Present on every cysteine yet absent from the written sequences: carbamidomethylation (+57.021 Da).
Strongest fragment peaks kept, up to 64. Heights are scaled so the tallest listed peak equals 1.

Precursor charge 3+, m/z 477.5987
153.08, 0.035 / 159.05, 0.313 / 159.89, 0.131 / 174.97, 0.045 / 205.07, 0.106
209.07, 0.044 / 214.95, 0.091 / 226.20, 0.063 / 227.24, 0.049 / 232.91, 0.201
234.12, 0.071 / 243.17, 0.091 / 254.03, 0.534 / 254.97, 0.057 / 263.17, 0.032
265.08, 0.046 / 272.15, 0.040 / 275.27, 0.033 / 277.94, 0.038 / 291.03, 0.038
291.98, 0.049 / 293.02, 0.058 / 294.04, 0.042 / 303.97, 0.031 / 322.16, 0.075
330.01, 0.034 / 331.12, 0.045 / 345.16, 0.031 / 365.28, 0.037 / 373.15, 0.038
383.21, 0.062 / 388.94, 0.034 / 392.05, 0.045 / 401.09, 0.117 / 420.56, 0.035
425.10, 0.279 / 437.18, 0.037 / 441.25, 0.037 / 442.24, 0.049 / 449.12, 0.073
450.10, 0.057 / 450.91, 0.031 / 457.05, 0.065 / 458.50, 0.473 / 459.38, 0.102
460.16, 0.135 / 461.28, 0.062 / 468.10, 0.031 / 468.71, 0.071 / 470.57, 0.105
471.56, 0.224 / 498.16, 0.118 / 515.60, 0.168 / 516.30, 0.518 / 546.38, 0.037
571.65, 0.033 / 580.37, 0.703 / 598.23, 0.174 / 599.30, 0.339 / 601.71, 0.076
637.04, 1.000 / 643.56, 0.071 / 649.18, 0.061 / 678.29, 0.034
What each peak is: 637.04: y10++, 580.37: y9++, 254.03: b3-H2O, 458.50: y7++, 159.05: b2, 425.10: y10+++, 471.56: precursor-H2O+++, 515.60: y8++, 498.16: b5-H2O, 401.09: b4, 331.12: y2, 272.15: b3
Matches:
* GTLEDPNLFIRR, probable
* IRQNHHENKVR, unlikely
More than one peptide fits the precursor and some of the fragments.
Share of listed intensity explained: 50%
Cleavages seen: 5 of 11
Measured neutral mass: 1429.774 Da
Order not shown by the fragments: G1-T2, P6-I10

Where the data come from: The sample was sourced from Escherichia coli. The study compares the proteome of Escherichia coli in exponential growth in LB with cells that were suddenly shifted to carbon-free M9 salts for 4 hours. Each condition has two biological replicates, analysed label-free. The sample: material: cells. Cleavage enzyme: trypsin. Spectra were acquired by CID fragmentation; the instrument was LTQ Orbitrap Elite. Low-resolution MS/MS; allow 0.5 m/z on fragment masses.